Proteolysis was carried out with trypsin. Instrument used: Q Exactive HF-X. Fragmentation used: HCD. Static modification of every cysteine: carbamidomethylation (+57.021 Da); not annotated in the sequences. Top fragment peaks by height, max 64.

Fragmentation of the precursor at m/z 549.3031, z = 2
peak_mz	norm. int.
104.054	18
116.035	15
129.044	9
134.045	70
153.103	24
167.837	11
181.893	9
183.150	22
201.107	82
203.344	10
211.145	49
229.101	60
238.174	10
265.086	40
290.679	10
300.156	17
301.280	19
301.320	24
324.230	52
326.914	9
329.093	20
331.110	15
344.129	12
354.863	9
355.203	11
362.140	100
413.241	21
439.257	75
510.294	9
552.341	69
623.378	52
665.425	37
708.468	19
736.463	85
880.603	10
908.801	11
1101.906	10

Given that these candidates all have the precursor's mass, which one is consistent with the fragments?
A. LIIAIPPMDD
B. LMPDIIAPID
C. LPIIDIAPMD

Best fit: C
The b and y ions that match come to 1 for A, 1 for B and 8 for C.

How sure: 99%
Peak annotations: Imm-M (104.05) | y1-H2O (116.04) | y1 (134.05) | a2 (183.15) | internal PM-CO (201.11) | b2 (211.15) | internal PM (229.10) | y2 (265.09) | internal DIA (300.16) | b3 (324.23) | y3-H2O (344.13) | y3 (362.14) | internal IDIA (413.24) | internal PIID (439.26) | b5 (552.34) | internal PIIDIA (623.38) | b6 (665.43) | a7 (708.47) | b7 (736.46)